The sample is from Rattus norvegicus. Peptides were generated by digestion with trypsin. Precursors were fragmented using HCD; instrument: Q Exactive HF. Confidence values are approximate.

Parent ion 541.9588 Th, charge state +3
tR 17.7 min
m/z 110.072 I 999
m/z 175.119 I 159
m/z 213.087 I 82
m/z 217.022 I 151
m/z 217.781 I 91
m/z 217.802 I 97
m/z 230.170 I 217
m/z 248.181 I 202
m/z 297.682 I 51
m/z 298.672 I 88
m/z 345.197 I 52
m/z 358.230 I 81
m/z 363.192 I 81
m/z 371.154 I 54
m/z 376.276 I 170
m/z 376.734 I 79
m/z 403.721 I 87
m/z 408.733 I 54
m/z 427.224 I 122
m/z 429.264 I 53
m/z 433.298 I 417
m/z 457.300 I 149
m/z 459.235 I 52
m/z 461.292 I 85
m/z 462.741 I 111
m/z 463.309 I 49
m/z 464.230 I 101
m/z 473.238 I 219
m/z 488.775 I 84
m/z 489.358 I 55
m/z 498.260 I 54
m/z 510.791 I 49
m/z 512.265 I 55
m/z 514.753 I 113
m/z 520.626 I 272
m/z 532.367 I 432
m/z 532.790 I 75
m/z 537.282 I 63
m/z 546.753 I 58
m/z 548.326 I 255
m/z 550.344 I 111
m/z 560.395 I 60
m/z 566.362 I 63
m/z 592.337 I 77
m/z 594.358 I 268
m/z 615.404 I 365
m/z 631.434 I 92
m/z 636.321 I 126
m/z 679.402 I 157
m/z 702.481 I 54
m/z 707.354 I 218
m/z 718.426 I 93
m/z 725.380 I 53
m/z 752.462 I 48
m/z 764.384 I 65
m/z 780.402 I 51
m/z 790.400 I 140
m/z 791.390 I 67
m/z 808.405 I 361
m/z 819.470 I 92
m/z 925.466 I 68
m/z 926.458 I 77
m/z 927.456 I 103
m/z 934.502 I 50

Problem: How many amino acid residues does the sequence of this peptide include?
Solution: The peptide is 11 residues long.

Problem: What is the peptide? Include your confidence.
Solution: (tmt)-DAGYATHM(ox)VGK(tmt)
Match probability: 99%
Also possible: none

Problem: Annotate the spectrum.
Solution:
ion	m/z
immonium H	110.072
cleaved tag	230.170
b1	345.197
y1	376.276
y5-CH4SO++	376.734
y5++	408.733
y10+++	427.224
y2	433.298
b7-H2O++	464.230
b7++	473.238
prec-CH4SO+++	520.626
y3	532.367
b8++	546.753
y4-CH4SO	615.404
b4	636.321
y4	679.402
b5	707.354
y5-CH4SO	752.462
b6-H2O	790.400
b6	808.405
b7-H2O	927.456